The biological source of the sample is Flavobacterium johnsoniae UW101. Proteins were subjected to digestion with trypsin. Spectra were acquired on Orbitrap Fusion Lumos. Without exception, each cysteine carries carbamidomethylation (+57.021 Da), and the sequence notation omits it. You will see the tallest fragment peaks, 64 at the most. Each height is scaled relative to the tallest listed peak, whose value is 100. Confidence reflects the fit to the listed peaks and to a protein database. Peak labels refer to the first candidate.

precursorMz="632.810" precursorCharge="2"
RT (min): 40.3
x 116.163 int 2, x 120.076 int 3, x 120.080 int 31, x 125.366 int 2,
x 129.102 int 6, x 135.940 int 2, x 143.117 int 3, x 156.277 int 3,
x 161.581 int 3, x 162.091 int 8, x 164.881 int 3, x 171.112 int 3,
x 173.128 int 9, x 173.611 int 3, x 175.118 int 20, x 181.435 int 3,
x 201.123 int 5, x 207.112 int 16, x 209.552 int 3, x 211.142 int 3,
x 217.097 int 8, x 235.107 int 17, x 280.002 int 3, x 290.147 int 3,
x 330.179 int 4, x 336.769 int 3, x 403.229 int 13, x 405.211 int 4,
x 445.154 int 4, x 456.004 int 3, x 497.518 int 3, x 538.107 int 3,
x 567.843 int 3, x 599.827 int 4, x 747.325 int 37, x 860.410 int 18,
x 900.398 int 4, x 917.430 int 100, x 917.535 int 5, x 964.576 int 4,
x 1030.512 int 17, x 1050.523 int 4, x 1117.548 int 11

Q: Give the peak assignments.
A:
  175.118 y1
  290.147 y2
  403.229 y3
  747.325 y6
  860.410 y7
  917.430 y8
  1030.512 y9
  1117.548 y10
  235.107 b2
  405.211 b4
  900.398 y8-NH3
  217.097 b2-H2O
  330.179 b3-H2O
  207.112 a2
  143.117 int. IG-CO
  171.112 int. IG
  173.128 int. SI-CO
  201.123 int. SI
  120.080 immonium F

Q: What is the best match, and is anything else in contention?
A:
1. FSIGLDNDIDR - very high

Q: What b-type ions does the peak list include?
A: b2 and b4.

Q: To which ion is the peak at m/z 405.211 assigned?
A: The identity of the m/z 405.211 peak is b4: the first 4 residues (FSIG), charge 1+.

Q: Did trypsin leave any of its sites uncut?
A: No missed sites.